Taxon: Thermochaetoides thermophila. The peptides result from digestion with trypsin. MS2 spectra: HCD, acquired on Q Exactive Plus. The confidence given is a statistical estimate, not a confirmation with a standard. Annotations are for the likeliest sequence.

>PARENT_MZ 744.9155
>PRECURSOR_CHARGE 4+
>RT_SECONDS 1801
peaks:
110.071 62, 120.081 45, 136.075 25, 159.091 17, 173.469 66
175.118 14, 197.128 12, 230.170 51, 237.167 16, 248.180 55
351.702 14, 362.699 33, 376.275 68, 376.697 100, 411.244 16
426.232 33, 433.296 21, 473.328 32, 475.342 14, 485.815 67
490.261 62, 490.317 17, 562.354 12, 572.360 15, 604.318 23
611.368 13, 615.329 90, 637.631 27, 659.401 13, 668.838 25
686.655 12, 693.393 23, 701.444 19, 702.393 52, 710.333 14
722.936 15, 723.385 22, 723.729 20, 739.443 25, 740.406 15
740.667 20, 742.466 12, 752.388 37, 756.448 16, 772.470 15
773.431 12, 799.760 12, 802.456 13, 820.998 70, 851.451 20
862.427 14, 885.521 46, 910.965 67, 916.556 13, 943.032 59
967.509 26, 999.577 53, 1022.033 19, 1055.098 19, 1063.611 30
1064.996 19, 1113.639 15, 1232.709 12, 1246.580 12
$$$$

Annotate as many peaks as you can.
y1 +K(tmt) = 376.275, y2 +V = 475.342, y4 +PE = 701.444, y6(2+) +LR = 485.815, y8 +FD = 1232.709, y10(2+) +LV = 722.936, y11(2+) +V = 772.470, y12(2+) +P = 820.998, y13(2+) +E = 885.521, y14(2+) +D = 943.032, y15(2+) +I = 999.577, y16(2+) +Q = 1063.611, b5 = 615.329, b6 +H = 752.388, b6(2+) = 376.697, b7 +V = 851.451, b7(2+) = 426.232, b8(2+) +Q = 490.261, b10(2+) +ID = 604.318, b11(2+) +E = 668.838, y16-NH3(2+) = 1055.098, prec-NH3(4+) = 740.667, int PV = 197.128, immonium H = 110.071, immonium F = 120.081, whole tag = 230.170

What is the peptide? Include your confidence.
(tmt)-AAGADHVQIDEPVLVFDLRPEVK(tmt)
Confidence: 0.99